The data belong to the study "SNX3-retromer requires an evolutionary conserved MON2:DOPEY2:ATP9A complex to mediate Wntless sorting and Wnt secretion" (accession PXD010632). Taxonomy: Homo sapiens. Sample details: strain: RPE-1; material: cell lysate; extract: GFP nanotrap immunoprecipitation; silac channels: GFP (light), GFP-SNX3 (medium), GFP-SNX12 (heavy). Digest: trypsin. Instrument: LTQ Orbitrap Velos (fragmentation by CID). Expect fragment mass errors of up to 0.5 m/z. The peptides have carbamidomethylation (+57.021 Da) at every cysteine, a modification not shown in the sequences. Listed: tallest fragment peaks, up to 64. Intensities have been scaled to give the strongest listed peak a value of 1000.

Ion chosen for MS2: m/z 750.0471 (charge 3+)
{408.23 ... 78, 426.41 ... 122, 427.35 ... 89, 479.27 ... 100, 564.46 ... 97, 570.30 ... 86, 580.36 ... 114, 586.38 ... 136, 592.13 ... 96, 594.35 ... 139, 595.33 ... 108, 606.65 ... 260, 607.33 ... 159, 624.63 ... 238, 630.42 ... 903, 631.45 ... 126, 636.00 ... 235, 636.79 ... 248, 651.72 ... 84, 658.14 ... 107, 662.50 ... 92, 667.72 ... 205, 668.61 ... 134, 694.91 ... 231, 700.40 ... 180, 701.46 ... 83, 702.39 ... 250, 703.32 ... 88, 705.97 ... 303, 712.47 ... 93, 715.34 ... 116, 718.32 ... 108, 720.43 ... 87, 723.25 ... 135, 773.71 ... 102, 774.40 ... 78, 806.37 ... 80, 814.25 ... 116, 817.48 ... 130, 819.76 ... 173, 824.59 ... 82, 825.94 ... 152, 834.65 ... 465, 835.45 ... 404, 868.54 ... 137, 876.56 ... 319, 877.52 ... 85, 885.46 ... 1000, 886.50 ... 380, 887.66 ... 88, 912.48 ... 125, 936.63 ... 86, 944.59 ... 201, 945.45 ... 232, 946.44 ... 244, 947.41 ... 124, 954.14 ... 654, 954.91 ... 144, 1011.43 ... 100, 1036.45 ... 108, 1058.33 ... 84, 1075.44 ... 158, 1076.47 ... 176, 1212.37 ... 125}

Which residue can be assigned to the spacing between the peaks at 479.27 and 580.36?
Observed 101.09, residue mass 101.05, matched to threonine (T).

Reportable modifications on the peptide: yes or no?
Yes, this peptide carries a heavy SILAC label on R18 and a SILAC label on K19.

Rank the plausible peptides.
DLIHTGVANDHEEDFELR(+6)K(+4) (99%)

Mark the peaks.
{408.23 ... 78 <y3-H2O>, 426.41 ... 122 <y3>, 427.35 ... 89 <?>, 479.27 ... 100 <b4>, 564.46 ... 97 <?>, 570.30 ... 86 <?>, 580.36 ... 114 <b5>, 586.38 ... 136 <?>, 592.13 ... 96 <?>, 594.35 ... 139 <?>, 595.33 ... 108 <?>, 606.65 ... 260 <?>, 607.33 ... 159 <?>, 624.63 ... 238 <?>, 630.42 ... 903 <?>, 631.45 ... 126 <?>, 636.00 ... 235 <?>, 636.79 ... 248 <?>, 651.72 ... 84 <b12 2+>, 658.14 ... 107 <?>, 662.50 ... 92 <?>, 667.72 ... 205 <?>, 668.61 ... 134 <?>, 694.91 ... 231 <?>, 700.40 ... 180 <?>, 701.46 ... 83 <?>, 702.39 ... 250 <y5>, 703.32 ... 88 <y5 isotope>, 705.97 ... 303 <?>, 712.47 ... 93 <?>, 715.34 ... 116 <?>, 718.32 ... 108 <b7-H2O>, 720.43 ... 87 <?>, 723.25 ... 135 <?>, 773.71 ... 102 <b14 2+>, 774.40 ... 78 <?>, 806.37 ... 80 <y13 2+>, 814.25 ... 116 <?>, 817.48 ... 130 <y6>, 819.76 ... 173 <?>, 824.59 ... 82 <?>, 825.94 ... 152 <?>, 834.65 ... 465 <y14 2+>, 835.45 ... 404 <?>, 868.54 ... 137 <?>, 876.56 ... 319 <y15-H2O 2+>, 877.52 ... 85 <?>, 885.46 ... 1000 <y15 2+>, 886.50 ... 380 <?>, 887.66 ... 88 <?>, 912.48 ... 125 <?>, 936.63 ... 86 <?>, 944.59 ... 201 <?>, 945.45 ... 232 <?>, 946.44 ... 244 <y7>, 947.41 ... 124 <y7 isotope>, 954.14 ... 654 <y16 2+>, 954.91 ... 144 <?>, 1011.43 ... 100 <?>, 1036.45 ... 108 <b10>, 1058.33 ... 84 <?>, 1075.44 ... 158 <y8>, 1076.47 ... 176 <?>, 1212.37 ... 125 <y9>}